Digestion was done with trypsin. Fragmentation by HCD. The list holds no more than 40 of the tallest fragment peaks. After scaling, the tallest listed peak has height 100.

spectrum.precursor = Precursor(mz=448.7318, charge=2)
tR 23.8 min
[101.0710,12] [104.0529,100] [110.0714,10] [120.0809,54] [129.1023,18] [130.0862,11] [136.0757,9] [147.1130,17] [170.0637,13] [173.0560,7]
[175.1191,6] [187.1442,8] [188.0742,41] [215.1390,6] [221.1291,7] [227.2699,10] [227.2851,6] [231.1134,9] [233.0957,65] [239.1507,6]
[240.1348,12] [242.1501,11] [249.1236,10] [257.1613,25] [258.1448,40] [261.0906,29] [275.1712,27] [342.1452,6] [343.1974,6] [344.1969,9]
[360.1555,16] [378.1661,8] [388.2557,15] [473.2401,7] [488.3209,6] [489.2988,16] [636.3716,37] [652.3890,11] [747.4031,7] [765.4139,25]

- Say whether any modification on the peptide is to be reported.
  No, none to report.

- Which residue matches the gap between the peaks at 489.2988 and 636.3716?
  The match is phenylalanine (F): gap 147.0728, residue mass 147.0684.

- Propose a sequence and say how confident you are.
  MEFTIQK
Confidence in the match: almost certain
Lower-ranked matches: none found

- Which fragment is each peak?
  y1 = 147.1130 | y2 = 275.1712 | y3 = 388.2557 | y4 = 489.2988 | y5 = 636.3716 | y6 = 765.4139 | b2 = 261.0906 | y1-H2O = 129.1023 | y1-NH3 = 130.0862 | y2-H2O = 257.1613 | y2-NH3 = 258.1448 | y6-H2O = 747.4031 | a2 = 233.0957 | int. TI-CO = 187.1442 | int. TI = 215.1390 | int. FT-CO = 221.1291 | int. FT-H2O = 231.1134 | int. IQ = 242.1501 | int. FT = 249.1236 | int. TIQ = 343.1974 | int. EFT-H2O = 360.1555 | int. EFT = 378.1661 | Q immonium = 101.0710 | M immonium = 104.0529 | F immonium = 120.0809

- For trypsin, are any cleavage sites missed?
  It has none.

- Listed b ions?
  b2.

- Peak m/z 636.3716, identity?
  m/z 636.3716 = y5; the last 5 residues (FTIQK), charge 1+.